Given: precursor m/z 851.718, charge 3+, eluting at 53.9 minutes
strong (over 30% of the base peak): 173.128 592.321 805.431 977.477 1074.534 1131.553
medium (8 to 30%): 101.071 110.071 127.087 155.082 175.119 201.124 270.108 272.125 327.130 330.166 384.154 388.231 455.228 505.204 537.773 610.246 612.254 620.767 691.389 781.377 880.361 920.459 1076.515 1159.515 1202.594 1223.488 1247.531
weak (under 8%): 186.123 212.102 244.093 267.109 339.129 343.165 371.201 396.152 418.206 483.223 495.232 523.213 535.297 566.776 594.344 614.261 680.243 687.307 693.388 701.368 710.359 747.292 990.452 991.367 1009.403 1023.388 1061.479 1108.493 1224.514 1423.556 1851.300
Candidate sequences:
1. TVEM[+15.9949]HHEEVDQAGPGDNVGFNVR (confidence 99%)
Chemical formula: C106H161N33O39S
Calculated monoisotopic mass: 2552.1350 Da
Explained intensity: 76%
Cleavages seen: 17 of 22
Order taken from the database: T1-V2, M4-H5, H6-E7, V9-D10, N21-V22
Fragment matches:
* 173.128 = a2
* 592.321 = y5
* 1074.534 = y10
* 1131.553 = y11
* 805.431 = y7
* 977.477 = y9
* 691.389 = y6
* 175.119 = y1
* 110.071 = imm(H)
* 505.204 = b8(2+)
* 612.254 = b10(2+)
* 201.124 = b2
* 270.108 = PGD internal
* 920.459 = y8
* 101.071 = imm(Q)
* 384.154 = PGDN internal
* 127.087 = GP-CO internal
* 1202.594 = y12
* 155.082 = GP internal
* 330.166 = b3
* 388.231 = y3
* 880.361 = b7
* 327.130 = GPGD internal
* 537.773 = y10(2+)
* 535.297 = y4
* 267.109 = HE internal
* 371.201 = y3-NH3
* 483.223 = PGDNV internal
* 1009.403 = b8
* 244.093 = DQ internal
* 614.261 = b5
* 396.152 = HEE internal
* 212.102 = GPG internal
* 418.206 = NVGF internal

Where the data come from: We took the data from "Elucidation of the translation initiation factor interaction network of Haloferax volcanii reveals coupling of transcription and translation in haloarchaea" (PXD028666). Sample origin: Haloferax volcanii. The sample: material: cytoplasmic extract, nickel affinity eluate; extract: His6-tag co-affinity isolation, tryptic digest. The proteins underwent trypsin digestion. Note that the data were acquired on LTQ Orbitrap Velos with HCD fragmentation.